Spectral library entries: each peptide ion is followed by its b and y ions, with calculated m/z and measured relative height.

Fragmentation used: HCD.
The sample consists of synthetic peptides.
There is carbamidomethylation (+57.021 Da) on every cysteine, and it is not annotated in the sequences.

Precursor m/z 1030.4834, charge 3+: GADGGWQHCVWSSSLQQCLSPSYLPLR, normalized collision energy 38
129.066 10 b2
175.119 28 y1
244.093 11 b3
288.203 3 y2
301.114 2 b4
358.136 2 b5
385.256 62 y3
423.248 5 y7^2
498.340 20 y4
534.719 2 b10^2
544.215 4 b6
627.759 5 b11^2
661.403 11 y5
671.275 5 b12^2
672.274 5 b7
748.435 12 y6
809.333 16 b8
845.488 100 y7
932.520 75 y8
969.363 23 b9
1045.604 36 y9
1068.432 29 b10
1205.635 41 y10
1254.511 12 b11
1333.693 26 y11
1341.543 5 b12
1461.752 13 y12
1515.607 3 b14
1628.691 3 b15

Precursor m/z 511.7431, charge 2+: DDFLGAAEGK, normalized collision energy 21
147.113 1 y1
204.134 6 y2
231.061 16 b2
323.182 1 y7^2
333.177 3 y3
378.130 53 b3
396.716 14 y8^2
404.214 7 y4
454.230 1 y9^2
475.251 7 y5
491.214 16 b4
532.273 100 y6
548.235 3 b5
619.272 3 b6
645.357 40 y7
690.309 1 b7
792.425 18 y8
819.352 2 b8
907.452 1 y9

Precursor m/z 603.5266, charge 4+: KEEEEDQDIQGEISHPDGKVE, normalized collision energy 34
148.060 37 y1
247.129 37 y2
258.145 8 b2
322.666 6 y6^2
375.224 2 y3
380.653 5 b6^2
387.187 21 b3
391.196 10 y7^2
432.245 18 y4
434.712 17 y8^2
444.683 3 b7^2
491.254 14 y9^2
502.196 10 b8^2
516.230 29 b4
547.272 7 y5
555.775 6 y10^2
584.286 68 y11^2
644.325 70 y6
645.273 20 b5
648.315 30 y12^2
704.857 7 y13^2
760.300 45 b6
762.370 4 y14^2
781.384 9 y7
868.416 16 y8
888.358 10 b7
981.500 6 y9
1003.385 100 b8
1116.469 9 b9
1167.564 8 y11

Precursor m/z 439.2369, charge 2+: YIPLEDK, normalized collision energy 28
147.113 13 y1
262.140 5 y2
277.155 12 b2
301.163 32 y5^2
391.182 5 y3
504.266 4 y4
601.319 100 y5

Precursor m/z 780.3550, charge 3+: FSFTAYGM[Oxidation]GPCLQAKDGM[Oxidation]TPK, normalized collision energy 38
147.113 23 y1
235.108 45 b2
244.166 100 y2
345.213 16 y3
549.270 23 y5
632.805 4 y11^2
664.297 15 y6
681.331 13 y12^2
709.842 18 y13^2
792.392 16 y7
811.870 5 y15^2
863.429 20 y8
991.488 11 y9
1104.572 8 y10
1264.602 5 y11
1361.655 3 y12
1418.677 4 y13

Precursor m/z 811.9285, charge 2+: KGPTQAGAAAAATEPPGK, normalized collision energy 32
147.113 2 y1
186.124 1 b2
204.134 1 y2
283.176 1 b3
301.187 10 y3
391.711 1 b9^2
398.240 100 y4
427.230 2 b10^2
462.749 3 b11^2
498.267 3 b12^2
512.283 2 b5
527.282 3 y5
548.791 2 b13^2
583.320 3 b6
628.330 3 y6
640.341 1 b7
661.839 1 b15^2
699.367 3 y7
710.365 1 b16^2
711.378 3 b8
719.370 4 y16^2
747.881 3 y17^2
770.404 2 y8
782.416 4 b9
841.441 3 y9
853.453 5 b10
912.479 4 y10
924.490 5 b11
983.516 2 y11
995.527 6 b12
1040.537 7 y12
1096.575 4 b13
1111.574 4 y13
1225.617 42 b14
1239.633 1 y14
1322.670 1 b15
1494.755 2 y17

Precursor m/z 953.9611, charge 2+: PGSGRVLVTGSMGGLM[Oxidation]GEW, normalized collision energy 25
205.097 33 y1
455.236 16 b5
538.197 40 y4
554.305 19 b6
628.824 16 b14^2
651.281 25 y5
667.389 41 b7
685.366 23 b15^2
758.884 39 b16^2
765.324 29 y7
766.457 76 b8
787.395 30 b17^2
851.916 100 b18^2
867.505 33 b9
896.364 19 y8
1011.558 15 b11
1040.418 13 y10
1141.465 25 y11
1142.599 48 b12
1199.620 35 b13
1256.642 24 b14
1369.726 45 b15
1516.761 24 b16

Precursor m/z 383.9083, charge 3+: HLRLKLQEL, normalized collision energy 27
132.102 100 y1
204.129 3 b3^2
251.150 17 b2
261.145 3 y2
324.719 14 b5^2
381.261 16 b6^2
407.251 6 b3
445.290 77 b7^2
506.829 8 y8^2
509.811 78 b8^2
520.335 13 b4
648.430 15 b5
761.514 10 b6

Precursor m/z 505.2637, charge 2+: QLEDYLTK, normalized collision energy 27
147.113 36 y1
242.150 12 b2
248.160 83 y2
262.658 1 y4^2
320.171 1 y5^2
361.245 40 y3
371.193 2 b3
384.692 5 y6^2
486.219 1 b4
524.308 52 y4
639.335 71 y5
649.283 2 b5
762.367 1 b6
768.377 100 y6
863.415 2 b7
881.461 12 y7

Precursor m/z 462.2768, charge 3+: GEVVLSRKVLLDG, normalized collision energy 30
187.071 61 b2
191.066 16 y2
286.140 11 b3
304.150 7 y3
385.208 2 b4
417.234 3 y4
435.264 1 b8^2
444.269 7 y8^2
500.811 33 y9^2
541.340 5 b10^2
550.345 74 y10^2
599.880 100 y11^2
655.396 12 b12^2
869.520 2 b8
887.531 8 y8
1000.615 11 y9
1099.683 2 y10

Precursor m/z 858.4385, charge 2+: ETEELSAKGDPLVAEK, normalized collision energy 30
147.113 26 y1
231.098 4 b2
276.155 24 y2
347.193 58 y3
360.140 12 b3
446.261 18 y4
489.183 27 b4
557.809 4 y11^2
579.270 4 b11^2
602.267 9 b5
614.351 20 y12^2
635.812 3 b12^2
656.398 100 y6
678.872 19 y13^2
685.346 4 b13^2
689.299 4 b6
743.393 12 y14^2
760.336 5 b7
793.917 12 y15^2
828.446 47 y8
956.541 31 y9
1027.578 26 y10
1060.479 65 b10
1114.610 52 y11
1227.694 16 y12
1270.616 17 b12
1356.737 3 y13
1369.685 24 b13
1440.722 9 b14
1569.764 3 b15

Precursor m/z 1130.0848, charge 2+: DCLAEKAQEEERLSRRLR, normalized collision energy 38
175.119 100 y1
276.065 82 b2
288.203 50 y2
389.149 55 b3
444.304 38 y3
460.186 37 b4
589.229 15 b5
788.361 28 b7
835.974 19 y13^2
908.436 26 b15^2
986.487 48 b16^2
1043.029 79 b17^2
1072.571 78 y17^2

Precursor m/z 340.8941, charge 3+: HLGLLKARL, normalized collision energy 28
132.102 1 y1
244.171 10 y4^2
251.150 38 b2
288.203 5 y2
300.713 9 y5^2
308.172 42 b3
357.255 2 y6^2
359.240 96 y3
367.240 1 b7^2
385.766 20 y7^2
421.256 85 b4
442.308 16 y8^2
445.290 1 b8^2
487.335 100 y4
534.340 10 b5
600.419 17 y5
713.503 1 y6
770.525 4 y7